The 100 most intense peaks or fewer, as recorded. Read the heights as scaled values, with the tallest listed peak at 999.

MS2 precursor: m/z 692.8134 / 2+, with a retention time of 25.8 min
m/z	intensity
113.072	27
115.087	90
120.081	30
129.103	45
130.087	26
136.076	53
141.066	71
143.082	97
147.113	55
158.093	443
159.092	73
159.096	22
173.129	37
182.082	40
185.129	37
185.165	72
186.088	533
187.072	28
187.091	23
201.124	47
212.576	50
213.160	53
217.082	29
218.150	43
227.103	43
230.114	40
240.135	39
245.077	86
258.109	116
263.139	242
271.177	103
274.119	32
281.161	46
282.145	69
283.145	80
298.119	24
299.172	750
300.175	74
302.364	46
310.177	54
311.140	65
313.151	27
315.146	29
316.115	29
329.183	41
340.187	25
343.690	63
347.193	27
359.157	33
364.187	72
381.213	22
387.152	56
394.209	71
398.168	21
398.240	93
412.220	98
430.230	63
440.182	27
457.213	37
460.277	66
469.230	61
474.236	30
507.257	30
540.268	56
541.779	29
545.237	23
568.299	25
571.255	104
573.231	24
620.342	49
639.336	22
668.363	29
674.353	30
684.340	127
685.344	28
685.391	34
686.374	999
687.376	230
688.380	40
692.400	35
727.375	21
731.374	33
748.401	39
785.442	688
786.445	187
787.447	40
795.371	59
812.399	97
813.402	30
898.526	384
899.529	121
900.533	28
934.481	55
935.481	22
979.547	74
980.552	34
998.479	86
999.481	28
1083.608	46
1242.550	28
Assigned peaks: 147.113 = y1+; 310.177 = y2+; 457.213 = y3+; 571.255 = y4+; 684.340 = y5+; 812.399 = y6+; 998.479 = y7+; 1242.550 = y9+; 143.082 = b2+; 258.109 = b3+; 387.152 = b4+; 573.231 = b5+; 129.103 = y1-H2O+; 130.087 = y1-NH3+; 440.182 = y3-NH3+; 507.257 = y4-CH4SO+; 620.342 = y5-CH4SO+; 748.401 = y6-CH4SO+; 795.371 = y6-NH3+; 934.481 = y7-CH4SO+; 115.087 = a2+; 230.114 = a3+; 359.157 = a4+; 545.237 = a5+; 136.076 = Y immonium; 159.092 = W immonium; 685.344 = y5+ isotope; 813.402 = y6+ isotope; 935.481 = y7-CH4SO+ isotope; 999.481 = y7+ isotope
ID: AADEWQLNM[+15.9949]YK
Posterior probability: 0.99
Chemical formula: C61H89N15O20S
Calculated monoisotopic mass: 1383.6129 Da
Error: -0.5 ppm
Matched intensity: 18%
Bond coverage: 9 of 10
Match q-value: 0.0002
Stretches of unproven order: none

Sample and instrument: Organism(s): Legionella pneumophila. Protein cleavage by trypsin. For these measurements the instrument was Q Exactive and fragmentation was done by HCD.